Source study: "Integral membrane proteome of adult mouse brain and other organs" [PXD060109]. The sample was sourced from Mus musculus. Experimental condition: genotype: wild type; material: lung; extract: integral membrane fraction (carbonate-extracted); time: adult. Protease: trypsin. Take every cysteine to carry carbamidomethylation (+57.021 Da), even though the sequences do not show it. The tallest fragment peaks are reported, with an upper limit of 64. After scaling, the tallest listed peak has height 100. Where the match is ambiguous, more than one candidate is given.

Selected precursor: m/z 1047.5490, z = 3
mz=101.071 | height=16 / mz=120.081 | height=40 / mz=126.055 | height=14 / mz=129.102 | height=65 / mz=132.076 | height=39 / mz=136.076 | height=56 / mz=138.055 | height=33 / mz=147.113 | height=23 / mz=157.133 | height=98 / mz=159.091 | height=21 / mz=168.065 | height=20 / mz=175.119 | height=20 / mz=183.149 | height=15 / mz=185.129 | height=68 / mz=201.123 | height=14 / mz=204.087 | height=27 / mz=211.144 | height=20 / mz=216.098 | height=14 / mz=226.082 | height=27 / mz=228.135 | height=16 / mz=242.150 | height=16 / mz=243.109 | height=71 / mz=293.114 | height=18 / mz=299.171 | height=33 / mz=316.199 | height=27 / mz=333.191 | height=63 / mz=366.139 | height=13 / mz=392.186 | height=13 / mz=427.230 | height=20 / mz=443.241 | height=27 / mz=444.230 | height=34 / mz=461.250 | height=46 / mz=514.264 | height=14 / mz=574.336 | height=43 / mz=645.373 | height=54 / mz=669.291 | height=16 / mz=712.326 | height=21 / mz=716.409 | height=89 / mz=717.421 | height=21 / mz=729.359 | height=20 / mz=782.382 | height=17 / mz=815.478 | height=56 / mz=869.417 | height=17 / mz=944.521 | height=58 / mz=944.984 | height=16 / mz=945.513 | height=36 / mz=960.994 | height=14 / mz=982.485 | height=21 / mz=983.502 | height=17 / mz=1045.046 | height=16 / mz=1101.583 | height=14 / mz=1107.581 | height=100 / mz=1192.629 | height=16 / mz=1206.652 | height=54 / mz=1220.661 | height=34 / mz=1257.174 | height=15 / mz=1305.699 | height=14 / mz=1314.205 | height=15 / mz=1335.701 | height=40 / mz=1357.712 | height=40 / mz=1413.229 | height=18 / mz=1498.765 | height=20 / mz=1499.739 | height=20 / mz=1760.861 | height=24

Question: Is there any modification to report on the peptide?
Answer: No modification to report.

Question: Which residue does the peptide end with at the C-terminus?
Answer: Residue: lysine (K).

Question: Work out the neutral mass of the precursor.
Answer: The expression (m/z − 1.00728) × 3 evaluates to 3139.625 Da.

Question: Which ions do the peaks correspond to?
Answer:
147.11 y1
333.19 y2
461.25 y3
574.34 y4
645.37 y5
716.41 y6
815.48 y7
944.52 y8
1107.58 y9
1220.66 y10
1335.70 y11
1498.77 y12
1760.86 y14
944.98 y15 2+
1045.05 y17 2+
1101.58 y18 2+
1206.65 y20 2+
1257.17 y21 2+
1314.21 y22 2+
1357.71 y23 2+
185.13 b2
299.17 b3
427.23 b4
514.26 b5
729.36 b7
960.99 b17 2+
129.10 y1-H2O
443.24 y3-H2O
444.23 y3-NH3
1305.70 y22-NH3 2+
1413.23 y24-NH3 2+
712.33 b7-NH3
157.13 a2
183.15 internal PL-CO
201.12 internal LS
211.14 internal PL
216.10 internal QS
228.14 internal LN
242.15 internal LQ
243.11 internal NQ
293.11 internal YE
101.07 Q immonium
120.08 F immonium
136.08 Y immonium
159.09 W immonium

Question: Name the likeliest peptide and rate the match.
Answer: ALNQSNTPLLSLKDFYDIYEVAALQWK - 99%